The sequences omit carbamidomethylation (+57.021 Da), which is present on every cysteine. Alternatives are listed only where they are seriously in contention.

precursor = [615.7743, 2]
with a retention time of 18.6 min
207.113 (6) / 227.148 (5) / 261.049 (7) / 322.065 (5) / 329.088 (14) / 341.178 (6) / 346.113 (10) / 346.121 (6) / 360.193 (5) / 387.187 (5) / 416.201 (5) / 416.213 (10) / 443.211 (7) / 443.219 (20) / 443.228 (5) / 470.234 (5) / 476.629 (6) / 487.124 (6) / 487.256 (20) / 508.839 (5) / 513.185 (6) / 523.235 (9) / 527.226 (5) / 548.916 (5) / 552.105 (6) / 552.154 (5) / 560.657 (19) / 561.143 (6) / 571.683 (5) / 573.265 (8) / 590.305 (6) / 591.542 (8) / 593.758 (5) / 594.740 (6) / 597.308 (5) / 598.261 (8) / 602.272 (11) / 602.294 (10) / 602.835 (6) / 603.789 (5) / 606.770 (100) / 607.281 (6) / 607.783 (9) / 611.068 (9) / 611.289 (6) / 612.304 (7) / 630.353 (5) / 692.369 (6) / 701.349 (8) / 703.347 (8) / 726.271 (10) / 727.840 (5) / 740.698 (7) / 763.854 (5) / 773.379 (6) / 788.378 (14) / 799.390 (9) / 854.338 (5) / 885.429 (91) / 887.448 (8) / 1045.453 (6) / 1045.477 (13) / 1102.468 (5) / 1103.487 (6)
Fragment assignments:
m/z 329.088: b3-17
m/z 341.178: y3-18
m/z 346.121: b3
m/z 416.213: y4
m/z 443.219: y9^2+
m/z 470.234: y5-17
m/z 487.256: y5
m/z 513.185: b5-17
m/z 523.235: y10^2+
m/z 602.272: y6
m/z 606.770: parent-18^2+
m/z 701.349: y7
m/z 788.378: y8
m/z 854.338: b9-18
m/z 885.429: y9
m/z 1045.453: y10
m/z 1102.468: y11
First choice: QGCPSVDAGPDK, probability 0.99
Formula: C49H79N15O20S; Mass error: -0.5 ppm; Intensity explained: 51%; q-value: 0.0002; Protein: Methionine aminopeptidase 1, mitochondrial (NEF87_003172, A0ABY6HVJ2); Protein positions: 220-231; Organism: Candidatus Lokiarchaeum; Measured neutral mass: 1229.534 Da; Order not fixed by the main ion series: G9-K12

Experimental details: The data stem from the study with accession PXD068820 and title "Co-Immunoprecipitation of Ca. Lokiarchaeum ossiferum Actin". Species: Candidatus Lokiarchaeum ossiferum. Sample details: material: formaldehyde-crosslinked cell lysate; treatment: IgG beads (control); extract: immunoprecipitation, on-bead digest. Digestion was done with trypsin. For these measurements the instrument was timsTOF HT.